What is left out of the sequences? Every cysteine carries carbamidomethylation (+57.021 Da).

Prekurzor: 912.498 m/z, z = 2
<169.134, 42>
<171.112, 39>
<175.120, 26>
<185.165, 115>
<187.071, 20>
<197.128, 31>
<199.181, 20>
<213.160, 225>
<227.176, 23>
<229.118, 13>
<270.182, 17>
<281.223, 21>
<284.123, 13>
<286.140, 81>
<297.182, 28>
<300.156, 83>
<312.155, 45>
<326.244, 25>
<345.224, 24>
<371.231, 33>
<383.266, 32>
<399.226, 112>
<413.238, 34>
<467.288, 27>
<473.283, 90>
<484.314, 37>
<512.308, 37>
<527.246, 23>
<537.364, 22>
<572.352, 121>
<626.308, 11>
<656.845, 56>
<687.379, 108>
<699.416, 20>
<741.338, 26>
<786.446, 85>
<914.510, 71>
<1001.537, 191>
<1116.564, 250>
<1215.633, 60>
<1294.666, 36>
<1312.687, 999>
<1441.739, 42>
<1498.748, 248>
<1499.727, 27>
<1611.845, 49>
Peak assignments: 175.120 is y1, 345.224 is y3, 473.283 is y5, 572.352 is y6, 687.379 is y7, 786.446 is y8, 914.510 is y9, 1001.537 is y10, 1116.564 is y11, 1215.633 is y12, 1312.687 is y13, 656.845 is y13++, 1441.739 is y14, 1498.748 is y15, 1611.845 is y16, 213.160 is b2, 326.244 is b3, 383.266 is b4, 512.308 is b5, 1294.666 is y13-H2O, 185.165 is a2, 484.314 is a5, 169.134 is int(PV-CO), 171.112 is int(IG), 187.071 is int(GE), 197.128 is int(PV), 199.181 is int(LI-CO), 227.176 is int(LI), 284.123 is int(GEP), 300.156 is int(IGE), 312.155 is int(PVD), 413.238 is int(LIGE), 527.246 is int(PVDSQ)
First choice: VLIGEPVDSQVDVGAAVR (very high, 99%)
Molecular formula: C79H134N22O27
Matched intensity: 88%
Bond coverage: 14 of 17
Protein's organism: Sordaria macrospora
Neutral mass: 1822.981 Da
Order not shown by the fragments: V1-L2, G14-A15, A16-V17

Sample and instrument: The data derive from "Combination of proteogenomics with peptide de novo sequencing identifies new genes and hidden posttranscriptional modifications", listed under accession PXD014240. The biological source of the sample is Sordaria macrospora. The sample: strain: R19027 (wild type); genotype: wild type; genome: PRJNA391581; material: mycelium; time: 7 days; medium: BMM liquid medium; method: trypsin digestion, pH 8. The enzyme used for digestion was trypsin.